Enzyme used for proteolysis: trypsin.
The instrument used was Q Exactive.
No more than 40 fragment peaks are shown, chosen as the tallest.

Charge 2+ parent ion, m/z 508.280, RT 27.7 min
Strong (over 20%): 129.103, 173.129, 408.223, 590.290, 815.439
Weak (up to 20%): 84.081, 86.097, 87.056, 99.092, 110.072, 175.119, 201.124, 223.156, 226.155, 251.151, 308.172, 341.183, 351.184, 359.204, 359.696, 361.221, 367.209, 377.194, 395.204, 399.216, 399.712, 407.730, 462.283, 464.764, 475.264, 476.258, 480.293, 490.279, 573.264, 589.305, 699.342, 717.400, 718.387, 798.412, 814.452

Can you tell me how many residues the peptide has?
9 residues.

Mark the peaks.
175.119 y_1 +R
361.221 y_3 +SV
475.264 y_4 +N
590.290 y_5 +N[Deamidated]
718.387 y_6 +K
359.696 y_6²⁺
815.439 y_7 +P
408.223 y_7²⁺
464.764 y_8²⁺ +L
201.124 b_2 +SL
573.264 y_5-NH3
351.184 y_6-NH3²⁺
798.412 y_7-NH3
399.216 y_7-H2O²⁺
399.712 y_7-NH3²⁺
173.129 a_2
226.155 int. PK
341.183 int. PKN[Deamidated]
84.081 immonium K-NH3
86.097 immonium L/I
87.056 immonium N

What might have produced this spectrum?
- SLPKN[Deamidated]NSVR 95%

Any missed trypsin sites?
1 missed: after K4.

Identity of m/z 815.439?
The signal at m/z 815.439 is annotated y_7: the last 7 residues (PKNNSVR), charge 1+.

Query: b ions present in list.
b2.